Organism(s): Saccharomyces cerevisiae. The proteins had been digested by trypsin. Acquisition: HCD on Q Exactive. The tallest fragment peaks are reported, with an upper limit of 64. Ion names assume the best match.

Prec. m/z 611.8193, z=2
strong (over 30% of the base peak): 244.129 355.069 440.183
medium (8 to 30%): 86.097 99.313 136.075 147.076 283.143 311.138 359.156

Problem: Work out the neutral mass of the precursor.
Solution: 1221.624 Da, the result of (m/z minus 1.00728) times 2.

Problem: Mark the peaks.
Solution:
* 147.076 = y1
* 244.129 = y2
* 359.156 = y3
* 311.138 = b2
* 440.183 = b3
* 283.143 = a2
* 86.097 = immonium L/I
* 136.075 = immonium Y

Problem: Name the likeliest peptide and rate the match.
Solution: YFEVILVDPQ [near certain]